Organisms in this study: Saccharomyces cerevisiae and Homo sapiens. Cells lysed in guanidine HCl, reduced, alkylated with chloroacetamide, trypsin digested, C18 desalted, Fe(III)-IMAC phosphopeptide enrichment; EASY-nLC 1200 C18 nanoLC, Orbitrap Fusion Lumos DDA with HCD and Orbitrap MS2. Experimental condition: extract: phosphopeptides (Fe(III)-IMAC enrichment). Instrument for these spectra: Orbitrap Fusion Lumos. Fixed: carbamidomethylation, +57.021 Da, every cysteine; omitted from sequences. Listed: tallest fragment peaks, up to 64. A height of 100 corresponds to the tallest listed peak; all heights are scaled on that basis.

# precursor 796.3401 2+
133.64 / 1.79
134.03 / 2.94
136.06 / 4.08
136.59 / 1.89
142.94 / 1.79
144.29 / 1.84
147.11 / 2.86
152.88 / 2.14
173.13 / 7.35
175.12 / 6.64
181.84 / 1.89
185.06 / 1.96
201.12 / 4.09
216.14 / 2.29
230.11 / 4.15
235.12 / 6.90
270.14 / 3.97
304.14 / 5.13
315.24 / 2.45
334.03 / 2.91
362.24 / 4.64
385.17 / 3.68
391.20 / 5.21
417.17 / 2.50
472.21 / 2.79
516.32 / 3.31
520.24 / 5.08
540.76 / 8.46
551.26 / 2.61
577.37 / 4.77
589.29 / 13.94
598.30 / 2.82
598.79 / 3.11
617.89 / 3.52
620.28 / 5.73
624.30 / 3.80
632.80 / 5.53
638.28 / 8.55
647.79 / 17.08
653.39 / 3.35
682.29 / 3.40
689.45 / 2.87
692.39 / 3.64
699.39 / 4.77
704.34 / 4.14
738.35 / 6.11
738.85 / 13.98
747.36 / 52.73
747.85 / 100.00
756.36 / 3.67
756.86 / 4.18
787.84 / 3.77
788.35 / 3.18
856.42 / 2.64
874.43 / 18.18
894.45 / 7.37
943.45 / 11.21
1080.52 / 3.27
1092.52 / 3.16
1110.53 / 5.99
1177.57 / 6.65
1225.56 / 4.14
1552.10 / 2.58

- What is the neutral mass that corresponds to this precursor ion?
  1590.666 Da, which is the difference m/z − 1.00728 multiplied by 2.

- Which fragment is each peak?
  [(175.12, "y1"), (391.20, "y3"), (520.24, "y4"), (874.43, "y7"), (638.28, "y10 2+"), (230.11, "b2"), (551.26, "b5"), (472.21, "b8 2+"), (856.42, "y7-H2O"), (943.45, "y8-H3PO4"), (540.76, "y9-H3PO4 2+"), (1177.57, "y10-H3PO4"), (589.29, "y10-H3PO4 2+"), (632.80, "y11-H3PO4 2+"), (620.28, "b6-H3PO4"), (747.36, "precursor-H3PO4 2+")]

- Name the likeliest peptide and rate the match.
  TQSPHS[Phospho]PKEESER, confident

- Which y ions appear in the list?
  y1, y3, y4, y7 and y10.

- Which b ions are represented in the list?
  b2, b5 and b8.